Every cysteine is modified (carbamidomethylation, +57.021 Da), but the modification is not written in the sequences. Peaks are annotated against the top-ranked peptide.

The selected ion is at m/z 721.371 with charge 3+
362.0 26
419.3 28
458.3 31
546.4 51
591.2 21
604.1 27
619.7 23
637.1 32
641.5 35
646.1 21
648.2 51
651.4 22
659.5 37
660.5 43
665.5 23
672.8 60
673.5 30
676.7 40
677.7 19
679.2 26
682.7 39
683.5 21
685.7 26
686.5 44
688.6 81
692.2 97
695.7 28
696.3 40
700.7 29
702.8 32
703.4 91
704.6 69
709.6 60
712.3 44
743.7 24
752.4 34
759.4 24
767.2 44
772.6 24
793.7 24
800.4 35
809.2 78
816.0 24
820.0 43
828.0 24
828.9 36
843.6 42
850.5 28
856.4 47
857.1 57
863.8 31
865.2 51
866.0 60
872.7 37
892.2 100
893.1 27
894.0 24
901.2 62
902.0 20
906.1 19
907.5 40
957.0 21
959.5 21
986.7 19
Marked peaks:
419.3 b4
546.4 y5
604.1 b13²⁺
651.4 b14-H2O²⁺
659.5 y6
660.5 b14²⁺
743.7 b16-H2O²⁺
752.4 b16²⁺
772.6 y7
809.2 b17²⁺
843.6 y8
850.5 b8
907.5 b9
986.7 b20²⁺
Proposed peptides:
- [Formyl]-YAVGSACIGGGQGIALIIQNTA (confidence 30%)
Measured neutral mass: 2161.091 Da

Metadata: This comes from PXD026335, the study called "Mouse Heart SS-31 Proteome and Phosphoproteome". Taxonomy: Mus musculus. The sample: material: heart; extract: phosphopeptide enrichment (Fe-IMAC); method: LTQ Orbitrap Velos, CID ion trap MS/MS. The peptides result from digestion with trypsin. Fragmentation used: CID. Fragment masses are of low resolution, good to about 0.5 m/z.